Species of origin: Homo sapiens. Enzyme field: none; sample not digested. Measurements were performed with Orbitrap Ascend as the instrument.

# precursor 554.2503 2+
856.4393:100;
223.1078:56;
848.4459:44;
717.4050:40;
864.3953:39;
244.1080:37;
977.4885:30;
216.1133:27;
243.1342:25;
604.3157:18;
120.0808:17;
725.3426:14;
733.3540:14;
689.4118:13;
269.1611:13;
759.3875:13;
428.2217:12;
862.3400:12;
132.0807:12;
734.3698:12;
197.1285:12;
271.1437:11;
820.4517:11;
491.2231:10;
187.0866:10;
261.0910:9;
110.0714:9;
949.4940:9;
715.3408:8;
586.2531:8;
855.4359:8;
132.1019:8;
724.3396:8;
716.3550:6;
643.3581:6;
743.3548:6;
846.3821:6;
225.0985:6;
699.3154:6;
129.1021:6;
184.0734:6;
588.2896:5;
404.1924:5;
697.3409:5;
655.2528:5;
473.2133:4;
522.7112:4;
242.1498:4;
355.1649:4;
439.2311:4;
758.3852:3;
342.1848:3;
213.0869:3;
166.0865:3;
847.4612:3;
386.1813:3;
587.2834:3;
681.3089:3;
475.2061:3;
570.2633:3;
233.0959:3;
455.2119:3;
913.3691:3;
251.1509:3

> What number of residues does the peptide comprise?
Residues: 9.

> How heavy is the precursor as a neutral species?
The expression (m/z − 1.00728) × 2 evaluates to 1106.486 Da.

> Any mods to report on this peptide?
No.

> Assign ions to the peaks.
m/z 166.0865: y(1) +F
m/z 404.1924: y(3) +HT
m/z 491.2231: y(4) +S
m/z 604.3157: y(5) +I
m/z 733.3540: y(6) +E
m/z 864.3953: y(7) +M
m/z 244.1080: b(2) +GW
m/z 386.1813: y(3)-H2O
m/z 473.2133: y(4)-H2O
m/z 715.3408: y(6)-H2O
m/z 846.3821: y(7)-H2O
m/z 216.1133: a(2)
m/z 439.2311: internal ISHT
m/z 110.0714: H immonium
m/z 120.0808: F immonium

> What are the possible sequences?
{"GWMEISHTF": "99%"}

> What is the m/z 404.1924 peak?
Peak m/z 404.1924 -> y(3): the last 3 residues (HTF), charge 1+.